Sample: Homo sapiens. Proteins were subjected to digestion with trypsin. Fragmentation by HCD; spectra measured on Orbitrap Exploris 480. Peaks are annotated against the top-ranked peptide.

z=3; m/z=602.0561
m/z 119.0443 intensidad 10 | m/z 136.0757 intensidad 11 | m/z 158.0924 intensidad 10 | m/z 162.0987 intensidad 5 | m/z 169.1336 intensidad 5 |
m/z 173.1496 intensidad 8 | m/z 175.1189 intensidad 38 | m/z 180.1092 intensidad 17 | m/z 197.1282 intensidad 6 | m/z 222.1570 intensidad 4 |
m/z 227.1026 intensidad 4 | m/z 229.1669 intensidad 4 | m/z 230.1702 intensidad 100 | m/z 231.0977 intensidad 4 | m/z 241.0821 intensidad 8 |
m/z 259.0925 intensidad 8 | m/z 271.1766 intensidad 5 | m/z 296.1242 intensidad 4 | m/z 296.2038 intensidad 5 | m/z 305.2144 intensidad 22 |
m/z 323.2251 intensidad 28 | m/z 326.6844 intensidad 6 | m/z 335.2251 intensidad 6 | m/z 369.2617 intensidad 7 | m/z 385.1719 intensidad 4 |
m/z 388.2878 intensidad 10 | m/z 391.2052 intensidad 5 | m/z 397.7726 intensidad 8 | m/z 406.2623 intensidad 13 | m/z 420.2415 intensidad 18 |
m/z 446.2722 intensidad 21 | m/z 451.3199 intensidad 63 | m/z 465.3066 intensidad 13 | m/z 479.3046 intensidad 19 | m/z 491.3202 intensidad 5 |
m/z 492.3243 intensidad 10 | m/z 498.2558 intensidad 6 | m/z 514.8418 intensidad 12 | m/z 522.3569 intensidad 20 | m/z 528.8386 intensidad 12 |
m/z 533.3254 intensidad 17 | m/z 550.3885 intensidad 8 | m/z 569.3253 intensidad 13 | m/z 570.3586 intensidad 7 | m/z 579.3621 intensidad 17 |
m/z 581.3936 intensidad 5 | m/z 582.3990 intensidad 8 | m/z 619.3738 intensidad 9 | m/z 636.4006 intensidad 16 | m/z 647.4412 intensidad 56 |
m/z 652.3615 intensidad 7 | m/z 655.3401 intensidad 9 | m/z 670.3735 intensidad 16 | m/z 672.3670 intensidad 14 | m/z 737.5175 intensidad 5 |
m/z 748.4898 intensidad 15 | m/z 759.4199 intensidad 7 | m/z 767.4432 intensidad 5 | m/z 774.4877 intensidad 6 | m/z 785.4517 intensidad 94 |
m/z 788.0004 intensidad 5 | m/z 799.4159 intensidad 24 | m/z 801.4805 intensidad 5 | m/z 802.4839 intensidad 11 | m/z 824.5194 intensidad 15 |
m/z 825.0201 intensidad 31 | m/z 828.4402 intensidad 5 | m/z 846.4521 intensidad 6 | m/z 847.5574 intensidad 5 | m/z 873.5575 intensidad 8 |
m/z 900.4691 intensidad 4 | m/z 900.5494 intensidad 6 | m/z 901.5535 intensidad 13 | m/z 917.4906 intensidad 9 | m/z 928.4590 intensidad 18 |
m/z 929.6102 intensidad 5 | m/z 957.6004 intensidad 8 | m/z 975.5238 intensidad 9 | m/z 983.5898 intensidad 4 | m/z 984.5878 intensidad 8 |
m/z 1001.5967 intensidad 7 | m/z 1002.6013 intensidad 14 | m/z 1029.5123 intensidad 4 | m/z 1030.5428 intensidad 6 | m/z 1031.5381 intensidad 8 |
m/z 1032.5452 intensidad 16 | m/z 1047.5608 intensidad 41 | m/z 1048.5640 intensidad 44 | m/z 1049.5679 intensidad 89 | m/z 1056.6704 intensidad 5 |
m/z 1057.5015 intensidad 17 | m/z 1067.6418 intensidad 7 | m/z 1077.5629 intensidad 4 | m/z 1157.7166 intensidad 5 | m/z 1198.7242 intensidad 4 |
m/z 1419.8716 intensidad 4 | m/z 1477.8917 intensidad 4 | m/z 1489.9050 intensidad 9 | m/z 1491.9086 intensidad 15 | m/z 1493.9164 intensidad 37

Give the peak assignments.
m/z 451.32: y(1)
m/z 550.39: y(2)
m/z 647.44: y(3)
m/z 748.49: y(4)
m/z 847.56: y(5)
m/z 1067.64: y(7)
m/z 737.52: b(1)
m/z 369.26: b(1)++
m/z 397.77: b(2)++
m/z 957.60: b(3)
m/z 479.30: b(3)++
m/z 1056.67: b(4)
m/z 528.84: b(4)++
m/z 1157.72: b(5)
m/z 579.36: b(5)++
m/z 570.36: b(5)-H2O++
m/z 619.37: b(6)-NH3++
m/z 929.61: a(3)
m/z 136.08: Y immonium
m/z 305.21: whole tag

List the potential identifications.
[+304.2071]-K[+304.2071]GYVTPVK[+304.2071]
How sure: secure, 99%
Apparently also in the isolation window: [+304.2071]-DLPESALR (2+, m/z 602.85): y(1) 175.12, y(4) 446.27, b(2) 533.33, y(6) 672.37, b(4) 759.42, y(7) 785.45, b(5) 846.45, b(6) 917.49